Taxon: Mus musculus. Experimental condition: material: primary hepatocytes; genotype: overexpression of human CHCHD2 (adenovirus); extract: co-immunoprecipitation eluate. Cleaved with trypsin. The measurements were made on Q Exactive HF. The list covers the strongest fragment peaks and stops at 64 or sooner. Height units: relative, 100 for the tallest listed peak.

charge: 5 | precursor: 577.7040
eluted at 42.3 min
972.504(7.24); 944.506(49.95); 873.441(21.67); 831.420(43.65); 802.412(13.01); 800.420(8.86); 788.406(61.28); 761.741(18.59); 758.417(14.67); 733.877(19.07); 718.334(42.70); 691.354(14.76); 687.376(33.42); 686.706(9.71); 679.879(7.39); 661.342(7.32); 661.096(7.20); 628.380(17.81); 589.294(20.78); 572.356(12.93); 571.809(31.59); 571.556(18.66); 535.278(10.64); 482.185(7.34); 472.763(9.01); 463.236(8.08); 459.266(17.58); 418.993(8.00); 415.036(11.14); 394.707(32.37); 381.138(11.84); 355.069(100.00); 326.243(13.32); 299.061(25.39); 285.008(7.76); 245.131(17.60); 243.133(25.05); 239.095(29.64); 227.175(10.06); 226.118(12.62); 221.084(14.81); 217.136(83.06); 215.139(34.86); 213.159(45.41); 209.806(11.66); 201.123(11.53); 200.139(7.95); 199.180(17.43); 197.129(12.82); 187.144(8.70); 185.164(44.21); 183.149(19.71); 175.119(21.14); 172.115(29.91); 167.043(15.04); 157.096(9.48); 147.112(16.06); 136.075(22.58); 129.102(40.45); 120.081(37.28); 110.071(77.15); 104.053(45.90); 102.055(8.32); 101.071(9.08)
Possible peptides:
#1 MLEIDPQKVNIHGGAVSLGHPIGMSGAR	0.90
Chemical formula: C124H206N38O37S2
Calculated mass: 2883.4848 Da
Precursor mass error: -0.4 ppm
Matched intensity: 30%
From protein: Acetyl-CoA acetyltransferase, mitochondrial (Acat1, Q8QZT1)
Protein's organism: Mus musculus
Order taken from the database: M1-L2, E3-D5, P6-Q7, K8-H12, G13-A15, V16-G19, I22-A27
Fragment ions: 175.119 [y1], 691.354 [y7], 788.406 [y8], 394.707 [y8^2], 463.236 [y9^2], 733.877 [y16^2], 686.706 [y21^3], 761.741 [y23^3], 245.131 [b2], 802.412 [b15^2], 535.278 [b15^3], 217.136 [a2], 101.071 [Q immonium], 102.055 [E immonium], 104.053 [M immonium], 110.071 [H immonium]